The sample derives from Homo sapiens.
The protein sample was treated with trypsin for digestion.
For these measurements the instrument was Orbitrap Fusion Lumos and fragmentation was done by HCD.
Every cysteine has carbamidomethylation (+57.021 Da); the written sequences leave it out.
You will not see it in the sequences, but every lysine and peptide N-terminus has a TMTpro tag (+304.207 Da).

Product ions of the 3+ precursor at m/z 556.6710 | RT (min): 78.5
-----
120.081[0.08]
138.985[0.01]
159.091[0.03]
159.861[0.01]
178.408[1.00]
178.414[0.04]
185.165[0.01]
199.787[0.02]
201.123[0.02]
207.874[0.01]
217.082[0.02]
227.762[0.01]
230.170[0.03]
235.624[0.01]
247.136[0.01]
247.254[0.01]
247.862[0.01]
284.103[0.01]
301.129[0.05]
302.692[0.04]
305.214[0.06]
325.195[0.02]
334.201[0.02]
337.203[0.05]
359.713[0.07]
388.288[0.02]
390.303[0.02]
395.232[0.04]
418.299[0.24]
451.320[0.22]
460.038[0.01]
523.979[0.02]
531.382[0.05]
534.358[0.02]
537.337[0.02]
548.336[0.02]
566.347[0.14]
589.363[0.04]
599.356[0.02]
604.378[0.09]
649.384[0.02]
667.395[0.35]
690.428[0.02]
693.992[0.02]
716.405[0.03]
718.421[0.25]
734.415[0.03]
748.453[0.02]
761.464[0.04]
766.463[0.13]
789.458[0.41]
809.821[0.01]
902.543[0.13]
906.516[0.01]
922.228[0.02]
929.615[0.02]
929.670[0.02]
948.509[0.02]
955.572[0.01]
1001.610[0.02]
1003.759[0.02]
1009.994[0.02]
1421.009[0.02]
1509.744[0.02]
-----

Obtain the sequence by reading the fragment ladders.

Taking the precursor at m/z 556.6710 with its charge of 3+, we get a neutral mass of 1666.991 Da.

y series (read from the C-terminus; start 19.018, water plus a proton):
y1 451.320: +432.302 = K(+304.21)
y2 566.347: +115.027 = D
y3 667.395: +101.048 = T
y4 766.463: +99.068 = V
From the last y ion to the intact peptide (MH+): 901.54 = an unassigned stretch

In the b series, reading runs from the N-terminus and begins at a proton (1.007):
b1 418.299: +417.292 = L/I with the terminal +304.21
b2 604.378: +186.079 = W
b3 718.421: +114.043 = N
b4 789.458: +71.037 = A
b5 902.543: +113.085 = L/I
b6 1001.610: +99.067 = V
MH+ less water exceeds the last b ion by 648.38, corresponding to an unassigned stretch

The peptide IWNALVTDK is the match, with a theoretical mass of 1666.990 Da. Telling L from I takes more than these masses.

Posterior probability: 99%
Fragment ions:
  451.320 y(1)
  566.347 y(2)
  667.395 y(3)
  334.201 y(3)++
  766.463 y(4)
  418.299 b(1)
  604.378 b(2)
  718.421 b(3)
  789.458 b(4)
  902.543 b(5)
  1001.610 b(6)
  548.336 y(2)-H2O
  649.384 y(3)-H2O
  325.195 y(3)-H2O++
  748.453 y(4)-H2O
  390.303 a(1)
  690.428 a(3)
  761.464 a(4)
  201.123 int. VT
  217.082 int. TD
  301.129 int. WN
  159.091 immonium W
  305.214 intact tag